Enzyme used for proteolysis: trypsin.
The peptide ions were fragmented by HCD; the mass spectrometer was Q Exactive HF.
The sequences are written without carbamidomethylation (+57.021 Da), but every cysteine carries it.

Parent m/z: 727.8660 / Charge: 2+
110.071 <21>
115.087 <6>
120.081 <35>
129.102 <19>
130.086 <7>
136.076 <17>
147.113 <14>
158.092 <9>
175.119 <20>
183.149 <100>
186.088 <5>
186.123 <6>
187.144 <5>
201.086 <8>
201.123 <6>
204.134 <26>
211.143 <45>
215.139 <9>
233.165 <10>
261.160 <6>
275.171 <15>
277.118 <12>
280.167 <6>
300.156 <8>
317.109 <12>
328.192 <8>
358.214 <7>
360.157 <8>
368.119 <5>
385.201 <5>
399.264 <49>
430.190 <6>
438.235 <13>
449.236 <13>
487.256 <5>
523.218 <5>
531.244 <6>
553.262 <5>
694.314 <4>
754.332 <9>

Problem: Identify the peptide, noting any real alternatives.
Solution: PLFETLSNDYAGK
Estimated confidence: 0.99

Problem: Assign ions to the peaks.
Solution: 147.113 -> y_1, 204.134 -> y_2, 275.171 -> y_3, 438.235 -> y_4, 553.262 -> y_5, 754.332 -> y_7, 211.143 -> b_2, 358.214 -> b_3, 487.256 -> b_4, 129.102 -> y_1-H2O, 130.086 -> y_1-NH3, 186.123 -> y_2-H2O, 183.149 -> a_2, 187.144 -> int. TL-CO, 201.123 -> int. LS, 215.139 -> int. TL, 233.165 -> int. LF-CO, 261.160 -> int. LF, 277.118 -> int. FE, 317.109 -> int. SND, 430.190 -> int. LSND, 120.081 -> imm(F), 136.076 -> imm(Y)

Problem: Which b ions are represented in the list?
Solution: b2, b3 and b4.

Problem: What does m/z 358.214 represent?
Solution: The ion b_3 accounts for m/z 358.214: the first 3 residues (PLF), charge 1+.

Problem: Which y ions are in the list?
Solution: y1, y2, y3, y4, y5 and y7.

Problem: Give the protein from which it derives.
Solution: Thioredoxin H-type (TRXH, P80028), residues 45 to 57.